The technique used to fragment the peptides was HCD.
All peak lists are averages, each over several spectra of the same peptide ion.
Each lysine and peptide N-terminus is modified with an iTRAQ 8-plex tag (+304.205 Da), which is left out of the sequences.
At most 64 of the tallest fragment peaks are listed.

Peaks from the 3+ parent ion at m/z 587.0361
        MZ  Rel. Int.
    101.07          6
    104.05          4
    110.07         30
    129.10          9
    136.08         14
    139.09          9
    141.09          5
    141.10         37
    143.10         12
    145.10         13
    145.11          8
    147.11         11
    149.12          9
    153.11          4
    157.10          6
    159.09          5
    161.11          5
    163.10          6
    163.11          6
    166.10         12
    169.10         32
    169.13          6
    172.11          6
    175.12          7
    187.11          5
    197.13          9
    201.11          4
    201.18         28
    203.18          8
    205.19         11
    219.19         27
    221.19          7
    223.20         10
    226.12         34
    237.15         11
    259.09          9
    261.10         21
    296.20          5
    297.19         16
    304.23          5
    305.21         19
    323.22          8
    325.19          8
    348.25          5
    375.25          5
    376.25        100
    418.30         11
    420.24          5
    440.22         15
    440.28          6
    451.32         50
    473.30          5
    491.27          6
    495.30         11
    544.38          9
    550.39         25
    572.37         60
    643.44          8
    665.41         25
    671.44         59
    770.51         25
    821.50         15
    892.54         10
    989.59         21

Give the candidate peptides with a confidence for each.
1) APVVVPAGVDVK, very high

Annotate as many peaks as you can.
129.10 GV-CO internal
141.10 PA-CO internal
157.10 GV internal
169.10 PA internal
169.13 PV-CO internal
197.13 PV internal
226.12 PAG internal
296.20 PVV internal
305.21 intact tag
325.19 VPAG internal
348.25 a(1)
376.25 b(1)
440.22 PAGVD internal
451.32 y(1)
473.30 b(2)
495.30 y(7)^2+
544.38 a(3)
550.39 y(2)
572.37 b(3)
643.44 a(4)
665.41 y(3)
671.44 b(4)
770.51 b(5)
821.50 y(5)
892.54 y(6)
989.59 y(7)

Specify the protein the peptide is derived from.
Large ribosomal subunit protein uL6 (rplF, P0AG55), residues 7 to 18.

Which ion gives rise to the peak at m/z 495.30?
At m/z 495.30 the ion is y(7)^2+, which denotes the last 7 residues (PAGVDVK), charge 2+.

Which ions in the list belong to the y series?
y1, y2, y3, y5, y6 and y7.

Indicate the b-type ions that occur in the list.
b1, b2, b3, b4 and b5.